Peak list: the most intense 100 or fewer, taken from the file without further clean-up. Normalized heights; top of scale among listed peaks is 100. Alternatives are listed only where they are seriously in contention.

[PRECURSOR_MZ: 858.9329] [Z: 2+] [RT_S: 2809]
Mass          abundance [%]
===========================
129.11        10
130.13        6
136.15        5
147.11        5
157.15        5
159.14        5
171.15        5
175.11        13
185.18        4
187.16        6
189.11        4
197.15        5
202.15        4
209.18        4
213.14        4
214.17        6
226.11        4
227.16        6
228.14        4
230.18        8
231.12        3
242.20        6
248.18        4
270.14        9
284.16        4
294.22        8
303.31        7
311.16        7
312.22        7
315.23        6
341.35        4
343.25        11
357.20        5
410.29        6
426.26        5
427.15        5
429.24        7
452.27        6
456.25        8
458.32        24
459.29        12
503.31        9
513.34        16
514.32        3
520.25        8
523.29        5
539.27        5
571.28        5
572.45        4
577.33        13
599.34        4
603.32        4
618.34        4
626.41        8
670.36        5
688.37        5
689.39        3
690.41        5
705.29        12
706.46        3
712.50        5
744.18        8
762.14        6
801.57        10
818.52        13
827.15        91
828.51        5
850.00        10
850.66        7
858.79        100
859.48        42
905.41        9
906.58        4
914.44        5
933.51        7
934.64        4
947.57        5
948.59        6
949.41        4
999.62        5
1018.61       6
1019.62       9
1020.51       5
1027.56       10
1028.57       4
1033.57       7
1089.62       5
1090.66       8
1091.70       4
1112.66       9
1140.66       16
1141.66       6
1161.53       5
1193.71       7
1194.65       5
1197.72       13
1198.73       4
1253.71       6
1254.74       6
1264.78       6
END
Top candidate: RADGAQIDSLLGPEM(+15.99)K (99%)
Molecular formula: C71H121N21O26S; Calculated monoisotopic mass: 1715.8512 Da; Explained intensity: 19%; Bonds covered: 9 of 15; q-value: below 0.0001; Source protein: Carbamoyl phosphate synthase large chain (carB, A0QWS5); Position in protein: 926-941; Species: Mycolicibacterium smegmatis; Neutral mass: 1715.851 Da; Residues whose order the peaks leave open: R1-D3, G4-Q6, D8-S9, P13-E14
Fragment ions: {"1140.66": "b(11)", "577.33": "y(5)", "1197.72": "b(12)", "343.25": "b(3)", "850.00": "prec-H2O 2+", "1027.56": "b(10)", "129.11": "y(1)-H2O or a(1)", "503.31": "y(4)-NH3 or y(9) 2+", "1112.66": "a(11)", "520.25": "y(4)", "294.22": "y(2)", "1141.66": "b(11) M+1", "315.23": "a(3)", "690.41": "y(6)", "999.62": "a(10)", "914.44": "b(9)", "147.11": "y(1)", "712.50": "b(7)", "599.34": "b(6)", "1198.73": "b(12) M+1", "1028.57": "b(10) M+1"}

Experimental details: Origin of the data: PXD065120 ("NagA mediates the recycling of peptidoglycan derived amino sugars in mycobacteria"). The sample was taken from Mycolicibacterium smegmatis. The sample: material: whole cells; medium: Middlebrook 7H9; time: mid-exponential phase (OD600 0.8); genotype: wild type. For digestion, trypsin was used. MS used: Orbitrap Fusion. Fragment tolerance: 0.5 m/z.